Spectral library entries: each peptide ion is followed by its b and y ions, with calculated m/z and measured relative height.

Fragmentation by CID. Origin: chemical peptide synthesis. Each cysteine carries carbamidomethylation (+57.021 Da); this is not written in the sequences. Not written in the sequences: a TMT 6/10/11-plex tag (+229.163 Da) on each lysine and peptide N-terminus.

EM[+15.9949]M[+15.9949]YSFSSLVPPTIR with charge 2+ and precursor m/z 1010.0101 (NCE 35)
359.213/8 b1
486.303/4 y4
506.248/2 b2
583.356/100 y5
602.340/4 y11^2
653.284/3 b3
682.425/9 y6
683.872/4 y12^2
757.390/2 y13^2
795.509/5 y7
816.347/3 b4
830.907/3 y14^2
882.541/10 y8
903.379/5 b5
969.573/34 y9
1050.447/3 b6
1116.641/7 y10
1137.479/2 b7
1203.673/10 y11
1224.511/2 b8
1337.595/8 b9
1366.737/8 y12
1436.664/41 b10
1513.772/2 y13
1533.717/3 b11
1660.807/4 y14
1844.901/2 b14

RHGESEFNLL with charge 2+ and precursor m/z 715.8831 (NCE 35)
386.271/6 b1
398.717/3 b5^2
463.238/15 b6^2
506.297/2 y4
523.330/3 b2
536.772/11 b7^2
580.352/6 b3
593.794/91 b8^2
635.340/1 y5
650.336/100 b9^2
709.394/4 b4
908.436/2 y8
925.469/5 b6
1045.495/5 y9
1072.537/4 b7
1186.580/4 b8

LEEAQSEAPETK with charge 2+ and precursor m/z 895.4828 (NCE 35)
343.254/9 b1
376.276/11 y1
472.297/20 b2
477.323/28 y2
601.339/36 b3
606.366/4 y3
672.377/22 b4
703.419/100 y4
774.456/60 y5
800.435/39 b5
903.498/6 y6
990.531/29 y7
1016.510/55 b7
1087.547/70 b8
1118.589/12 y8
1184.600/3 b9
1189.626/25 y9
1313.642/17 b10
1318.669/16 y10
1414.690/7 b11
1447.711/10 y11

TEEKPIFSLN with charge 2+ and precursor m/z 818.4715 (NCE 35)
331.218/2 b1
460.260/15 b2
480.245/1 y4
522.310/2 b5^2
578.853/32 b6^2
589.303/40 b3
652.387/73 b7^2
653.366/13 y9^2
690.382/13 y6
695.903/99 b8^2
752.445/100 b9^2
946.561/21 b4
1047.640/7 y7
1156.698/6 b6
1176.683/19 y8
1303.766/3 b7
1305.725/2 y9
1390.798/3 b8

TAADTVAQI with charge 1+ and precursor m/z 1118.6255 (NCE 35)
331.218/2 b1
402.255/7 b2
473.292/10 b3
588.319/79 b4
689.367/48 b5
788.435/83 b6
859.472/85 b7
987.531/100 b8

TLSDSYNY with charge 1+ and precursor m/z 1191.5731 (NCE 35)
444.302/11 b2
531.334/10 b3
646.361/100 b4
733.393/30 b5
861.362/1 y7
896.456/40 b6
1010.499/72 b7

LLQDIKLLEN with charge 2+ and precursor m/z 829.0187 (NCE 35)
343.254/49 b1
456.338/43 b2
584.397/8 b3
585.387/100 b6^2
601.353/6 y8^2
641.929/2 b7^2
657.895/18 y9^2
698.471/59 b8^2
699.424/22 b4
762.992/2 b9^2
812.508/20 b5
958.613/6 y6
1073.640/33 y7
1201.699/39 y8
1314.783/45 y9

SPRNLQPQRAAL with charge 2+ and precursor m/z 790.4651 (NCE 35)
317.202/12 b1
414.255/1 b2
430.277/4 y4
463.274/4 b6^2
511.801/3 b7^2
558.336/3 y5
570.356/7 b3
575.830/11 b8^2
583.841/3 y10^2
632.368/66 y11^2
653.881/58 b9^2
655.389/30 y6
684.399/12 b4
689.399/27 b10^2
724.918/100 b11^2
783.447/22 y7
797.483/5 b5
896.531/16 y8
925.542/35 b6
1010.574/22 y9
1150.653/9 b8
1263.728/4 y11

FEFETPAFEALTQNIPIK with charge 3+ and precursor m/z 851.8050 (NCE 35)
376.276/9 y1
377.239/2 b1
586.413/100 y3
699.497/15 y4
813.540/11 y5
835.988/2 y13^2
883.440/6 b5
941.598/9 y6
1198.598/11 b8
1327.641/2 b9
1511.762/2 b11